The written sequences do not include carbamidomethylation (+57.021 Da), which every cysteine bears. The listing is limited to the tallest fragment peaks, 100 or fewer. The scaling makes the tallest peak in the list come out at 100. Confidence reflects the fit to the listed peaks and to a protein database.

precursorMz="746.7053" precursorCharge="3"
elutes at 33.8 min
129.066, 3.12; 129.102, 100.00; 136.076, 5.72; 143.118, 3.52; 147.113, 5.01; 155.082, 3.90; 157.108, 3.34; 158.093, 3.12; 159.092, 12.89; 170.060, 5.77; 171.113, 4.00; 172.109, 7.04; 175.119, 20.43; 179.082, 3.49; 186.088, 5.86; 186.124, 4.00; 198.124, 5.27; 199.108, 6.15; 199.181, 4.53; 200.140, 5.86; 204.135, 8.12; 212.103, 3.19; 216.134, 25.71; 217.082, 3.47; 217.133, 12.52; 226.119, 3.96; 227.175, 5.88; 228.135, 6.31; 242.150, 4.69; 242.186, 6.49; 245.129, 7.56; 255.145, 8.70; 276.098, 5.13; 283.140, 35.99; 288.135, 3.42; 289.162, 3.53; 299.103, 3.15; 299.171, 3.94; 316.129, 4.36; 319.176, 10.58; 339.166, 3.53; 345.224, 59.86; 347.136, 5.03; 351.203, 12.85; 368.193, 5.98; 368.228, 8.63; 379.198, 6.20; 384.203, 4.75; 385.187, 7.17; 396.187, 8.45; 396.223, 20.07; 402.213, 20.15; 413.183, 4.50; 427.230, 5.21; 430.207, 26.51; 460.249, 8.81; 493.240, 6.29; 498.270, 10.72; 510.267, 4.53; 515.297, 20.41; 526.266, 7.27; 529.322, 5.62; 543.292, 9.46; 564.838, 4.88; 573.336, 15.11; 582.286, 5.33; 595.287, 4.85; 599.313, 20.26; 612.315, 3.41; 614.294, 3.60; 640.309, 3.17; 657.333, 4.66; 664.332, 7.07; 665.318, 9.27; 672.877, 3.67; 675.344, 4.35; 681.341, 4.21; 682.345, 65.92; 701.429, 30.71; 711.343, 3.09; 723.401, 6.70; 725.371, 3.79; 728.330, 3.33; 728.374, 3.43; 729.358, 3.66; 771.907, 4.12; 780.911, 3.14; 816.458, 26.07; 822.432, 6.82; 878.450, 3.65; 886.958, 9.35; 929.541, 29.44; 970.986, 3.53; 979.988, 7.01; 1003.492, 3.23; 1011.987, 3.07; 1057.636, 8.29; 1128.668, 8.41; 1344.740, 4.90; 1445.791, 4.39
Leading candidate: SKWEM[Oxidation]DTSEAKLDKLDGLR, 99%
Molecular formula: C95H156N26O34S | Share of listed intensity explained: 35% | Protein match: YLP motif-containing protein 1 (YLPM1, P49750) | Position in protein: 2043-2061 | Taxon: Homo sapiens | Residues the ladder does not order: S1-K2, E4-M5, S8-E9, G17-L18
Labelled peaks: y3 = 345.224, y6 = 701.429, y8 = 929.541, y7 = 816.458, b2 = 216.134, y1 = 175.119, b3 = 402.213, y5 = 573.336, immonium W = 159.092, y4 = 460.249, y10 = 1128.668, y9 = 1057.636, b3-17 = 385.187, y17-64^2 = 979.988, y13^2 = 723.401, b2-17 = 199.108, y9^2 = 529.322, b2-18 = 198.124, y12 = 1344.740, y10^2 = 564.838, b3-18 = 384.203, y13 = 1445.791, y14-18^2 = 771.907, parent-64^3 = 725.371, y12^2 = 672.877, b5-64 = 614.294, y1-18 = 157.108, y14^2 = 780.911, y1-17 = 158.093, y17^2 = 1011.987

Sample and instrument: The sample derives from Homo sapiens. Recorded for this sample: clinical group: histologically normal; time: fetal; material: testis; extract: basic reversed-phase peptide fractionation; method: basic reversed-phase fractionation, LTQ Orbitrap Elite; fraction: 13. The proteins were cleaved with trypsin. The method of fragmentation was HCD.